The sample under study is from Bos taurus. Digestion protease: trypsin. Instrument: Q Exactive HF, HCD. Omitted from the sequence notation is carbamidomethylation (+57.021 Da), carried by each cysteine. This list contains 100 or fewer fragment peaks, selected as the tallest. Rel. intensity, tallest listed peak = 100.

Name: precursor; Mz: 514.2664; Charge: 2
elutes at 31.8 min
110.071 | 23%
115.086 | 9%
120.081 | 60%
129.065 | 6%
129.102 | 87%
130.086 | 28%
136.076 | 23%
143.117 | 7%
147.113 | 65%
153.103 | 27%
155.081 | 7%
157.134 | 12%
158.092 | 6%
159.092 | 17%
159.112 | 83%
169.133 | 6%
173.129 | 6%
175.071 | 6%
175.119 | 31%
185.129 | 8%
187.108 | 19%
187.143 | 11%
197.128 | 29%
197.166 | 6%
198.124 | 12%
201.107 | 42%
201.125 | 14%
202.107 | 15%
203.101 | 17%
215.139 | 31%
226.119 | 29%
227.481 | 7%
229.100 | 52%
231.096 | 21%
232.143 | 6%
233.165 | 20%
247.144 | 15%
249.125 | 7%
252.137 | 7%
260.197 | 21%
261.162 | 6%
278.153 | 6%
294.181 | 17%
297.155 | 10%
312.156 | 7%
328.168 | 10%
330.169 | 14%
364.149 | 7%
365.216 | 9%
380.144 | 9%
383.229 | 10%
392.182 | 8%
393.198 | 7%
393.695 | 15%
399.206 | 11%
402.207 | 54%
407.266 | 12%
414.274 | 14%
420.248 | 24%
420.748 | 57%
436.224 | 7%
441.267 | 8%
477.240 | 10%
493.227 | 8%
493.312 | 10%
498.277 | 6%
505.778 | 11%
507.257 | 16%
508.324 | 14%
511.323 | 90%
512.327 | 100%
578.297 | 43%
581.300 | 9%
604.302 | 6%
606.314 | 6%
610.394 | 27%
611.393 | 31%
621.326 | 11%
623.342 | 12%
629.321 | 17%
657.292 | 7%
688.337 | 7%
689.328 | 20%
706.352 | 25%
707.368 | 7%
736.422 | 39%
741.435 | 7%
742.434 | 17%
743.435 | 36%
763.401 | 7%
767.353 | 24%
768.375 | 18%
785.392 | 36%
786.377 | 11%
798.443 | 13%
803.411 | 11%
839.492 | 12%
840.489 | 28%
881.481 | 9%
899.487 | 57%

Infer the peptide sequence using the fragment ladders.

The uncharged mass of the precursor at m/z 514.2664 (2+) is 1026.518 Da.

Series: y; read from: C-terminus; start: water plus a proton (19.018):
y1 147.113: +128.095 = K
y2 278.153: +131.040 = M
y4 436.224: +158.071 = a gap, perhaps A + S, or G + T
y5 507.257: +71.033 = A
y6 578.297: +71.040 = A
y7 706.352: +128.055 = Q
y8 803.411: +97.059 = P
How far from the last y ion to MH+? 224.11 = a stretch that the mass alone does not identify

The steps fix [gap 224.11]PQAA[gap 158.071]MK, where a mass stands for residues that they leave open.

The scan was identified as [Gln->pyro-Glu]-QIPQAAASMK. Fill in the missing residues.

- [Gln->pyro-Glu]-QI: calculated 224.116, observed 224.11
- AS: calculated 158.069, observed 158.071
Peptide mass: 1026.517 Da (calculated).

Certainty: 0.99
Identified fragments: 147.11: y1 +K | 278.15: y2 +M | 436.22: y4 +AS | 507.26: y5 +A | 578.30: y6 +A | 706.35: y7 +Q | 803.41: y8 +P | 402.21: y8++ | 129.10: y1-H2O | 130.09: y1-NH3 | 688.34: y7-H2O | 689.33: y7-NH3 | 785.39: y8-H2O | 786.38: y8-NH3 | 393.20: y8-H2O++ | 393.70: y8-NH3++ | 197.13: a2 | 294.18: a3
Probably co-isolated: KYLDTFLK (2+, m/z 514.29): 260.20: y2 | 407.27: y3 | 621.33: b5 | 623.34: y5 | 736.42: y6 | 881.48: b7 | 899.49: y7